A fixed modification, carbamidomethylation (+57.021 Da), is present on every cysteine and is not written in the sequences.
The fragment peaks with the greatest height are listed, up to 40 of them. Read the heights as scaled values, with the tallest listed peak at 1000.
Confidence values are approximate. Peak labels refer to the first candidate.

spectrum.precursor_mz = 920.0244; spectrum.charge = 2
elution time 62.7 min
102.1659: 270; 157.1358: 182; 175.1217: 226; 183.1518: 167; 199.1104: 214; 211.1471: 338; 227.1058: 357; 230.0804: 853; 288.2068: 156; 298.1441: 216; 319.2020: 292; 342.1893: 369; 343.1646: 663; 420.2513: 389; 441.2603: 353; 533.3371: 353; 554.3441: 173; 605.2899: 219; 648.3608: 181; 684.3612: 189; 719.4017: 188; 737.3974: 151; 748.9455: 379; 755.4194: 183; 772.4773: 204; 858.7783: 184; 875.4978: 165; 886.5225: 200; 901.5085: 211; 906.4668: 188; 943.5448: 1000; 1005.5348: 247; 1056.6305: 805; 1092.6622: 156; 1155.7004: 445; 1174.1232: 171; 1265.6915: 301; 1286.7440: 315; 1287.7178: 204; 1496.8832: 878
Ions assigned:
y1 175.12
y2 288.21
y7 772.48
y8 886.52
y9 943.54
y10 1056.63
y11 1155.70
y12 1286.74
y14 1496.88
y14 2+ 748.95
b2 230.08
b3 343.16
int(IP-CO) 183.15
int(IP) 211.15
int(PLM) 342.19
int(PLMV) 441.26
int(PLMVL) 554.34
Peptide candidates:
- NDIPLMVLGNGSNLIIR (confident)
Monoisotopic mass: 1838.0084 Da
Share of listed intensity explained: 59%
Bond coverage: 10 of 16
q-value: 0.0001
Protein: UDP-N-acetylenolpyruvoylglucosamine reductase (murB, A0A2X0PYL0)
Species: Brochothrix thermosphacta
Order taken from the database: N1-D2, P4-L5, G11-I15

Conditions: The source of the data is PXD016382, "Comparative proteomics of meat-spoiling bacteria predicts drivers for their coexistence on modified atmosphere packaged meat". Enzyme: trypsin. Fragmentation: HCD; instrument: Q Exactive HF-X.